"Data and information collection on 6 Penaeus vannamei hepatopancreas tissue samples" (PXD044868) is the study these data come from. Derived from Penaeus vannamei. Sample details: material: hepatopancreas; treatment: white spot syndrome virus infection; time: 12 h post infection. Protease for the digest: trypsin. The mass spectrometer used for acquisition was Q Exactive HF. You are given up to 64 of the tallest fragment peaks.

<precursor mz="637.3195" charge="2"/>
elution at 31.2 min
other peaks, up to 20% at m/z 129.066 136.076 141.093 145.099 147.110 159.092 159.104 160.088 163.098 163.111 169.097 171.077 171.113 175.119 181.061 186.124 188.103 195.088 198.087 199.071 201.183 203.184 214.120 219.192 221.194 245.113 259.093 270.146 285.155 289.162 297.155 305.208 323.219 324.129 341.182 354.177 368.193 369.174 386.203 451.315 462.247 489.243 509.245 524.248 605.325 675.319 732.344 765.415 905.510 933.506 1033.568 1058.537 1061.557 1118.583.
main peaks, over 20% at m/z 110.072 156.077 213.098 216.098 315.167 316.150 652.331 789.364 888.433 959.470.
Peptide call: TNVAVGGWAEGGR
Reliability: very strong
Error: +2.6 ppm; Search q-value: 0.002; Observed mass: 1272.624 Da
Labelled peaks: 159.092 W immonium | 171.113 VA internal | 175.119 y1 | 186.124 NV-CO internal | 188.103 a2 | 198.087 b2-H2O | 199.071 b2-NH3 | 214.120 NV internal | 216.098 b2 | 285.155 NVA internal | 289.162 y3 | 297.155 b3-H2O | 315.167 b3 | 368.193 b4-H2O | 369.174 b4-NH3 | 386.203 b4 | 489.243 y5 | 675.319 y6 | 732.344 y7 | 789.364 y8 | 888.433 y9 | 959.470 y10 | 1058.537 y11